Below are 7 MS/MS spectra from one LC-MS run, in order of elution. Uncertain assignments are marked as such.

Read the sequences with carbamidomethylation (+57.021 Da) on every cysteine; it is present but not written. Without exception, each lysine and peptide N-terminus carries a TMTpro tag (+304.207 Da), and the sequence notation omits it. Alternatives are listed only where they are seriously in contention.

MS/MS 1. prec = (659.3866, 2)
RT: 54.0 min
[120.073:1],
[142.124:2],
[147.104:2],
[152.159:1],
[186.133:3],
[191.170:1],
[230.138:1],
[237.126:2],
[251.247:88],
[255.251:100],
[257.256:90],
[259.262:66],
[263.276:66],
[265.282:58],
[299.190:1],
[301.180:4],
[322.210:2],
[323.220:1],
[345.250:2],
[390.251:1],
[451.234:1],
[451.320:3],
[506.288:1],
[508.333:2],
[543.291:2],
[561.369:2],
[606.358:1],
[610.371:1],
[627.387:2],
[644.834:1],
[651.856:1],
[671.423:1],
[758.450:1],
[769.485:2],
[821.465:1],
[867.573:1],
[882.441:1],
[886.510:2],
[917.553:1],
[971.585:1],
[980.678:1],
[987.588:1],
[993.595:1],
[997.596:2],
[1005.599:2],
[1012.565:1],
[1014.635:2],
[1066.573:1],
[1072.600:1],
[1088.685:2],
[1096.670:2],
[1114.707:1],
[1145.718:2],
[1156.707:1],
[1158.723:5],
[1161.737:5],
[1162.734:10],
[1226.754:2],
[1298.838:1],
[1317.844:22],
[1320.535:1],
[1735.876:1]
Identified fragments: -
Proposed sequence: no reliable match
Precursor neutral mass: 1316.759 Da

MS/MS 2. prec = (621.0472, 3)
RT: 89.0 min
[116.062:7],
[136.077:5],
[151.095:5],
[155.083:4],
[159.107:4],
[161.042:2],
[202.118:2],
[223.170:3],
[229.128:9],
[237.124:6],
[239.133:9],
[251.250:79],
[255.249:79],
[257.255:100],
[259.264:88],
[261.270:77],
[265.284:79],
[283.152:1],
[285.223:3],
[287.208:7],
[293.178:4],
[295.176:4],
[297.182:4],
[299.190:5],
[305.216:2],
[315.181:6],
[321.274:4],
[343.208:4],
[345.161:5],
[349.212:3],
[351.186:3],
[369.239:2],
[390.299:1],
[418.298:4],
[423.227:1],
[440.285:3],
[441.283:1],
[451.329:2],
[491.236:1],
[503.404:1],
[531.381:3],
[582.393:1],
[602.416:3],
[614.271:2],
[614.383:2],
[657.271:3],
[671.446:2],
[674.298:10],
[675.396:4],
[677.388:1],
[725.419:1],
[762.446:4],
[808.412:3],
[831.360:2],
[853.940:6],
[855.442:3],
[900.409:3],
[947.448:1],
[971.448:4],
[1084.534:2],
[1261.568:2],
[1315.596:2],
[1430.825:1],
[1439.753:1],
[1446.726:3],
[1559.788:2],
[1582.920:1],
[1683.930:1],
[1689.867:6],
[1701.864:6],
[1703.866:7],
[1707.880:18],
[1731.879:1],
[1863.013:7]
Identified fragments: -
Proposed sequence: no confident match
Precursor neutral mass: 1860.120 Da

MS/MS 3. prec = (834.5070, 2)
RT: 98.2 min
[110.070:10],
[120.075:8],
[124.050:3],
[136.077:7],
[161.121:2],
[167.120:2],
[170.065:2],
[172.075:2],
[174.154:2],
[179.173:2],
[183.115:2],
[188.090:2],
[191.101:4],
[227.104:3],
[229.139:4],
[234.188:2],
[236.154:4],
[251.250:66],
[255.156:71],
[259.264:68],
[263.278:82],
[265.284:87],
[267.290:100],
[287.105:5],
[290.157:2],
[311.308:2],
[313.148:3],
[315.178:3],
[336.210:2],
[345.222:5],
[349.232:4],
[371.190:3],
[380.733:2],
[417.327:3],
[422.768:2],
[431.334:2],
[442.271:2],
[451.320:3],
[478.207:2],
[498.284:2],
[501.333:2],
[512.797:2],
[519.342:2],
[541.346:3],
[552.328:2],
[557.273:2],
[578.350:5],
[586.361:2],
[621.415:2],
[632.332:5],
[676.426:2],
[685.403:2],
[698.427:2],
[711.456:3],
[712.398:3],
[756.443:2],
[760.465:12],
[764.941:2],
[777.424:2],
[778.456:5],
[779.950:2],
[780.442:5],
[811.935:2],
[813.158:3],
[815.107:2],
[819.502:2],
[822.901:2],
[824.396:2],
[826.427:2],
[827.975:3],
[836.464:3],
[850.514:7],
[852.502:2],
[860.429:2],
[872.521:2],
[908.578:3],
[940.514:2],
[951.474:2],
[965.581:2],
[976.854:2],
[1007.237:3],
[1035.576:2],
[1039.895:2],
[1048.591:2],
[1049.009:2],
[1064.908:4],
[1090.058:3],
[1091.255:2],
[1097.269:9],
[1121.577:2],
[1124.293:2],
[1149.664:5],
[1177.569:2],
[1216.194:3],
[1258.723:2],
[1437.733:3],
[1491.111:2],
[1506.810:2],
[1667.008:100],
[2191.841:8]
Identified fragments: -
Proposed sequence: none found
Precursor neutral mass: 1666.999 Da

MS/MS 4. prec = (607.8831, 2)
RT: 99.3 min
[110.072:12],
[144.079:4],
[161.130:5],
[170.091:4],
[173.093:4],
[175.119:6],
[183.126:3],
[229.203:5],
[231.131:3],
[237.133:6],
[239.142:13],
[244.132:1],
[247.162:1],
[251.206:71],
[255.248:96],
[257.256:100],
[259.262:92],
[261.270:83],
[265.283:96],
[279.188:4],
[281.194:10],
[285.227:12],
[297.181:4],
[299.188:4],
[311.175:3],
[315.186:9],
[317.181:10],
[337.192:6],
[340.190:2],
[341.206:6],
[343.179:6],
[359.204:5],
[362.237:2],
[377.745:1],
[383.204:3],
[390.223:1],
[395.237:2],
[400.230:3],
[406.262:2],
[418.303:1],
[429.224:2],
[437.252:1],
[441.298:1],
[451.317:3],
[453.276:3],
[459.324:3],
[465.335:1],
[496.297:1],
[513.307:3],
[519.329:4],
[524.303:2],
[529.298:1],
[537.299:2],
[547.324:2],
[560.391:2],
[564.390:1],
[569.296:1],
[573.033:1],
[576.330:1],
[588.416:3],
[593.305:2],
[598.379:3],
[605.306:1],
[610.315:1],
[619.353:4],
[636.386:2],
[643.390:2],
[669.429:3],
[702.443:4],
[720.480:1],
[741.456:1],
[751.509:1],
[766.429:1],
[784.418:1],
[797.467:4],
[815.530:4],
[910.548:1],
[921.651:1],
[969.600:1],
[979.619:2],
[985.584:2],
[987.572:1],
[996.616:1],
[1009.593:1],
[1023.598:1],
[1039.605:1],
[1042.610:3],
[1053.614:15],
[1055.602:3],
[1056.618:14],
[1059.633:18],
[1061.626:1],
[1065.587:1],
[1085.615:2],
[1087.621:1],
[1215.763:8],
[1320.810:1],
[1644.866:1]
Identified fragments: y1 = 175.119, y8 = 797.467, b4 = 702.443, b5 = 815.530, y5 = 513.307, y4-NH3 = 383.204, y4 = 400.230, y5-NH3 = 496.297, b1 = 418.303, b8-NH3 = 1023.598
Proposed sequence: IGLNLPAGR
ID confidence: 15%
Alternatives: LGLNLPAGR [15%]; something unlisted [70%]
The I/L forms fit the peaks equally well.
Precursor neutral mass: 1213.752 Da

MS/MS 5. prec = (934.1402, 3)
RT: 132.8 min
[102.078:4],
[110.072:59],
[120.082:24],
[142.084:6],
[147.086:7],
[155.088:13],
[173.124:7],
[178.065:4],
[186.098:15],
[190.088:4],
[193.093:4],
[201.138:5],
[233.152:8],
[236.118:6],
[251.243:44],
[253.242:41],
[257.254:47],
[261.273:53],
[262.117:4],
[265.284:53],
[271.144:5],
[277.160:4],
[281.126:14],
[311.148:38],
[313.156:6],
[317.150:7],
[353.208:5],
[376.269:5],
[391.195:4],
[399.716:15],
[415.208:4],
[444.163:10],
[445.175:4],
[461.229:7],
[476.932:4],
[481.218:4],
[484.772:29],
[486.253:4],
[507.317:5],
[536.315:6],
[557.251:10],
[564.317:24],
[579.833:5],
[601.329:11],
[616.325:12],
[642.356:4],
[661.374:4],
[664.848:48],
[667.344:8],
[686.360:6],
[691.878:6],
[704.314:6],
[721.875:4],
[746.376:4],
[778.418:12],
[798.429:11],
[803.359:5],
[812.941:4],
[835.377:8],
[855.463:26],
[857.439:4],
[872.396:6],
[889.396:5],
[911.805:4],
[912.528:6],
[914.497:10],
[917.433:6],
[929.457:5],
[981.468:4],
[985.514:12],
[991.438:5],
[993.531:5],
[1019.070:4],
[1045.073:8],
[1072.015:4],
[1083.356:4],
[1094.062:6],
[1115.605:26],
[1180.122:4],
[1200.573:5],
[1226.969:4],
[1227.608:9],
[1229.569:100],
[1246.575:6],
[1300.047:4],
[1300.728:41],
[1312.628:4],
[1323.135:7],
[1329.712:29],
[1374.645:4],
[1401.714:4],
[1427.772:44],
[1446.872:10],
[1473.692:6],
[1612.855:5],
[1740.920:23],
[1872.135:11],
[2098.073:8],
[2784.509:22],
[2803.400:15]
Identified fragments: -
Proposed sequence: no reliable match
Precursor neutral mass: 2799.399 Da

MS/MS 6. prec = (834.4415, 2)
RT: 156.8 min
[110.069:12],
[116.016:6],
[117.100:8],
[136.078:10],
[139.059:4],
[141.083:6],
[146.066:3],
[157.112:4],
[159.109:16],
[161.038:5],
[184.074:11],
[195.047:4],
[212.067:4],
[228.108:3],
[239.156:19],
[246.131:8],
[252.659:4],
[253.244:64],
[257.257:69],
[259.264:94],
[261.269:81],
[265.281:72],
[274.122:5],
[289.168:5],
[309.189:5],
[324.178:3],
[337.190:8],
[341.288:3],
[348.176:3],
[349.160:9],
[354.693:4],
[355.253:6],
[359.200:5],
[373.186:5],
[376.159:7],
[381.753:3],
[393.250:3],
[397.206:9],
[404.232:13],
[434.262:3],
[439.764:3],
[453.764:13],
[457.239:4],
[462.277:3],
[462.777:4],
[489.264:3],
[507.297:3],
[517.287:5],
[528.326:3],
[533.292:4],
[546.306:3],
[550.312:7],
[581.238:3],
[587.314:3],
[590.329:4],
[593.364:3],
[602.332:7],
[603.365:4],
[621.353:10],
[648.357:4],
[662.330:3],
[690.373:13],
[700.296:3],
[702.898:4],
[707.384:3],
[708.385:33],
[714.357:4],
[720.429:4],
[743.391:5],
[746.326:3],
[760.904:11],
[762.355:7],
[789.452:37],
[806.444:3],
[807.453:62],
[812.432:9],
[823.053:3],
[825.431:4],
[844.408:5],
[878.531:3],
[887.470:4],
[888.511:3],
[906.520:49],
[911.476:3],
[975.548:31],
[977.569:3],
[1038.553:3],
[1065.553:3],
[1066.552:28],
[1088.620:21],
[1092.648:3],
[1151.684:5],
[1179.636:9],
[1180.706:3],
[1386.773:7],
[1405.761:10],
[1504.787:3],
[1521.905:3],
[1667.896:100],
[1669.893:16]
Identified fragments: -
Proposed sequence: unassigned
Precursor neutral mass: 1666.868 Da

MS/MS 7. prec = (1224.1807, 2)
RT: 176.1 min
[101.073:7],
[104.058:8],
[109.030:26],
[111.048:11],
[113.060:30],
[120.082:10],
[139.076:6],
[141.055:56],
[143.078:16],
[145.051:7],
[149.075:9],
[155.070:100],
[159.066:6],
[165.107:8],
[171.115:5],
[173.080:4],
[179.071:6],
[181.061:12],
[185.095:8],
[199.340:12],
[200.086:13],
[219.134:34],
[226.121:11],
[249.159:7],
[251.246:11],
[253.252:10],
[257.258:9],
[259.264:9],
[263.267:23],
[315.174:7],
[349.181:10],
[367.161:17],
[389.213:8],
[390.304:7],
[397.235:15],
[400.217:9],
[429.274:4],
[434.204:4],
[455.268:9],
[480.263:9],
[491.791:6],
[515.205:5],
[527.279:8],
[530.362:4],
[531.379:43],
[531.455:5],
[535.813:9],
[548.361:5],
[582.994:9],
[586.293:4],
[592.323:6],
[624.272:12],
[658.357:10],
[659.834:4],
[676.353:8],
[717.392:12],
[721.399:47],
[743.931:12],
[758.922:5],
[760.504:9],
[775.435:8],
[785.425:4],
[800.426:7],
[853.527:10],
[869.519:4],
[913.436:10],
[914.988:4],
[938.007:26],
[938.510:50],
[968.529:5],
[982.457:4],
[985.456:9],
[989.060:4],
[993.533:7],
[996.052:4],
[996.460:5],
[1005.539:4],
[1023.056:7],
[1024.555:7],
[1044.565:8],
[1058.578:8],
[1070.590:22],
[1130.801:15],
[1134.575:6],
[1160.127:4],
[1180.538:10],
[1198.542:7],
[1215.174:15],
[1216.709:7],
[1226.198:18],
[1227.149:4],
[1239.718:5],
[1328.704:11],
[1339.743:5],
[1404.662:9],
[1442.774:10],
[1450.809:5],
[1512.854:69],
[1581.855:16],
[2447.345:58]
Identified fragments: -
Proposed sequence: unknown
Precursor neutral mass: 2446.347 Da

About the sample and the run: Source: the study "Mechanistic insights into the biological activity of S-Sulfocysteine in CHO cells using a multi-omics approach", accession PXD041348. This one is from Cricetulus griseus. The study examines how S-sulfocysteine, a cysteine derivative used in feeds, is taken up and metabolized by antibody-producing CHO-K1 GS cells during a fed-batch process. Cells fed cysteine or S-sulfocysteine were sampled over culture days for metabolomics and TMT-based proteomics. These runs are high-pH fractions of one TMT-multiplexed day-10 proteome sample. The protease used was trypsin. Note that the instrument was timsTOF Pro.